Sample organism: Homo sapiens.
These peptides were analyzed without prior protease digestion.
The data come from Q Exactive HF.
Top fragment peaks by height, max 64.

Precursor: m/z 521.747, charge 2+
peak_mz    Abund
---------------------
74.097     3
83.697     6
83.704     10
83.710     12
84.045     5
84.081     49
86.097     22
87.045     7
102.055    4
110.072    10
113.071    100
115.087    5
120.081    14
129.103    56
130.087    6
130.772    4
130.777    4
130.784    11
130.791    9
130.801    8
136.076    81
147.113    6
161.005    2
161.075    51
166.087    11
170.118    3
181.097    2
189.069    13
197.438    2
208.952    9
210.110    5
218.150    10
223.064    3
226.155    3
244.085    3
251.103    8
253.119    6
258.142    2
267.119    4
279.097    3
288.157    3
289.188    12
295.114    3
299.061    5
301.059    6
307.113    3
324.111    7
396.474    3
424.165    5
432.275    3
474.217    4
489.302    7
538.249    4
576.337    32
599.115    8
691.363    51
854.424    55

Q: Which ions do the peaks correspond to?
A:
147.113 y1 +K
218.150 y2 +A
289.188 y3 +A
489.302 y5 +SL
576.337 y6 +S
691.363 y7 +D
854.424 y8 +Y
189.069 b2 +GM
129.103 y1-H2O
130.087 y1-NH3
161.075 a2
251.103 internal YD-CO
267.119 internal MY-CO
279.097 internal YD
288.157 internal SSL
295.114 internal MY
84.081 immonium K-NH3
86.097 immonium L/I
136.076 immonium Y

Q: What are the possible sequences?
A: GMYDSSLAAK (prob. 99%)

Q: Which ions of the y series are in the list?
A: y1, y2, y3, y5, y6, y7 and y8.